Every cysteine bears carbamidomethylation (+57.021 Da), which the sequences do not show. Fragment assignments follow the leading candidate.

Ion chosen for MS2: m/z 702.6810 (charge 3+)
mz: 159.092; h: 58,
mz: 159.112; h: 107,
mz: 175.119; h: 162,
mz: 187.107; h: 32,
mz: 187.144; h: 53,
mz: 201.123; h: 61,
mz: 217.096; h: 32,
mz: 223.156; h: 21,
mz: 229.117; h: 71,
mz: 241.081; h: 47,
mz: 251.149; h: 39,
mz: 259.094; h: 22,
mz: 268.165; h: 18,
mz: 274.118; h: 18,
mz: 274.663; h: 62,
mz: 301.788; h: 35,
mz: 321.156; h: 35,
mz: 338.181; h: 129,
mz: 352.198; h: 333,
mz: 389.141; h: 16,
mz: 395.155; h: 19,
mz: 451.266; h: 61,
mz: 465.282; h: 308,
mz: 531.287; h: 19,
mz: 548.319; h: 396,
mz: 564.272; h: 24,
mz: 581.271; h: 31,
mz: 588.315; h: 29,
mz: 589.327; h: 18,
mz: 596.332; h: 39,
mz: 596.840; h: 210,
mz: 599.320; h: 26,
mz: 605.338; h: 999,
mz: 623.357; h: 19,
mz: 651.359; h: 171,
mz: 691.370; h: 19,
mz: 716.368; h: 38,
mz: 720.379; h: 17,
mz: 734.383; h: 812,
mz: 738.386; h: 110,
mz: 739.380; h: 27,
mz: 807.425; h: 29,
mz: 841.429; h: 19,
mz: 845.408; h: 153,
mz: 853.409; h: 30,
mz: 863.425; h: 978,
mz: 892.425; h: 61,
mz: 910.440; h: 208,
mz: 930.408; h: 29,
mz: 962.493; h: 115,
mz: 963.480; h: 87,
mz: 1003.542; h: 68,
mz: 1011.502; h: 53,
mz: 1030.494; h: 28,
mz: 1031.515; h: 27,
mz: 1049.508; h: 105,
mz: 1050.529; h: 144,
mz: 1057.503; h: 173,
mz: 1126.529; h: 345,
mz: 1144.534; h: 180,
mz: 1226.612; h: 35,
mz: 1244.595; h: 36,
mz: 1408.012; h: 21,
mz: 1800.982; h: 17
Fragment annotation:
175.119 → y1
338.181 → y2
451.266 → y3
548.319 → y4
274.663 → y4^2
605.338 → y5
734.383 → y6
863.425 → y7
962.493 → y8
352.198 → b3
465.282 → b4
651.359 → b5
738.386 → b6
853.409 → b7
910.440 → b8
1057.503 → b9
1144.534 → b10
321.156 → y2-NH3
531.287 → y4-NH3
588.315 → y5-NH3
716.368 → y6-H2O
845.408 → y7-H2O
1031.515 → y9-H2O
720.379 → b6-H2O
892.425 → b8-H2O
1126.529 → b10-H2O
187.144 → a2
159.112 → int. SV-CO
187.107 → int. SV
201.123 → int. VE-CO
223.156 → int. LH-CO
229.117 → int. VE
241.081 → int. EE-H2O
251.149 → int. LH
259.094 → int. EE
268.165 → int. GPL
274.118 → int. WS
159.092 → immonium W
Peptide matches: {"TLHIWSN(+0.98)GFSVEEGPLYR": "almost certain"}
Mods: deamidation on N7 | Monoisotopic mass: 2105.0218 Da | Mass error: -0.3 ppm | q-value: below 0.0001 | Protein match: UBX domain-containing protein 1 (SMACR_03176, A0A8S8ZYP6) | Protein positions: 231-248

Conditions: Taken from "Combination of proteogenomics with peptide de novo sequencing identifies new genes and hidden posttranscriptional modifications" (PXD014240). Sample origin: Sordaria macrospora. Sample details: strain: R19027 (wild type); genotype: wild type; genome: PRJNA391581; material: mycelium; time: 7 days; medium: BMM liquid medium; method: trypsin digestion, pH 8. Peptides were generated by digestion with trypsin.